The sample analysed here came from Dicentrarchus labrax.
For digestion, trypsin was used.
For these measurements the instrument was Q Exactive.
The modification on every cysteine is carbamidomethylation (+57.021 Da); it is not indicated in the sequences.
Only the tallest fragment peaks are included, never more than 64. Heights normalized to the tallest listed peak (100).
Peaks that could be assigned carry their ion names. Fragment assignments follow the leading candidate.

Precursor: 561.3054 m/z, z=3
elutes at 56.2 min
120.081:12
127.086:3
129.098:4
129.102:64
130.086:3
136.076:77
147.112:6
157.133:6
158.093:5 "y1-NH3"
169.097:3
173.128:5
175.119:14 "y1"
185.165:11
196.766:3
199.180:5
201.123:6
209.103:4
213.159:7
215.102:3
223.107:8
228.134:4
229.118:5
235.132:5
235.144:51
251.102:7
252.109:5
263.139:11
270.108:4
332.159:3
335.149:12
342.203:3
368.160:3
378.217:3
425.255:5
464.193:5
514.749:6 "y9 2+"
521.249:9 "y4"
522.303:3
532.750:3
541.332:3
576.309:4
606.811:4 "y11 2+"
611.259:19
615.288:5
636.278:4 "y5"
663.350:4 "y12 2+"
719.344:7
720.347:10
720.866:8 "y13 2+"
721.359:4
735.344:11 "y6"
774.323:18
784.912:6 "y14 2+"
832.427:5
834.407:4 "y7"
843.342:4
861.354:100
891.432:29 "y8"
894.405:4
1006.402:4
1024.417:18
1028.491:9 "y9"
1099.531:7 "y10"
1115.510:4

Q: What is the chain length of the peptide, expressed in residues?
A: 15 residues in total.

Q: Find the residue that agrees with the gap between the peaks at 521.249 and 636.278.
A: Measured gap 115.029 versus residue mass 115.027: a match to aspartate (D).

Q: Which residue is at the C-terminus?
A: Arginine (R).

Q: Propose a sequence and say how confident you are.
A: IKDLLAHGVVDNMTR [0.99]

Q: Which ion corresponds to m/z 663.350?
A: The ion observed at m/z 663.350 is y12 2+. It represents the last 12 residues (LLAHGVVDNMTR), charge 2+.

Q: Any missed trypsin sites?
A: 1, located after K2.